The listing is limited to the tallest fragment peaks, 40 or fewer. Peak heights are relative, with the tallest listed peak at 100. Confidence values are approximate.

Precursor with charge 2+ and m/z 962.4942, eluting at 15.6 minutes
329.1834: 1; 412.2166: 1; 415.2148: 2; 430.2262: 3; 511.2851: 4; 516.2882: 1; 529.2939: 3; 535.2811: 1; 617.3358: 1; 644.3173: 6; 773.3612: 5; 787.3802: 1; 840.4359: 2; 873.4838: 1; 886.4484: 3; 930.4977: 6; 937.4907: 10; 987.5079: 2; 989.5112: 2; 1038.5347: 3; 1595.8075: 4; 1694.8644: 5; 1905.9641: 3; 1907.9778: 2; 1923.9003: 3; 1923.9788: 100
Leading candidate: TQVTVDEITPPHALM(ox)AGK
Match confidence: very high, 99%
Precursor error: -1.7 ppm
Cleavages seen: 10 of 17
Neutral mass: 1922.974 Da
Fragment assignments: b3 at 329.1834, b4-H2O at 412.2166, int VTVD at 415.2148, b4 at 430.2262, b5-H2O at 511.2851, int PPHAL at 516.2882, b5 at 529.2939, y5 at 535.2811, b6 at 644.3173, b7 at 773.3612, y8 at 840.4359, y9-CH4SO at 873.4838, b8 at 886.4484, prec-CH4SO^2+ at 930.4977, y9 at 937.4907, b9 at 987.5079, y10 at 1038.5347, y15 at 1595.8075, y16 at 1694.8644, prec at 1923.9788

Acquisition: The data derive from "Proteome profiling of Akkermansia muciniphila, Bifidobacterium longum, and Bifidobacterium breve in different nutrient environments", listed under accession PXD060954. The sample under study is from Akkermansia muciniphila ATCC BAA-835. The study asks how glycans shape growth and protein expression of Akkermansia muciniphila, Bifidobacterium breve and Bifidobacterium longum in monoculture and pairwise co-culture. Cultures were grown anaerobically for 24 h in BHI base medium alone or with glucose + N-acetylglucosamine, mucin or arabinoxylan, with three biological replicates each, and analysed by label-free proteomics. Recorded for this sample: strain: ATCC BAA-835; treatment: monoculture; medium: BHI base medium; material: cell pellet; time: 24 h. Proteins were proteolysed with trypsin. Source instrument: timsTOF Pro.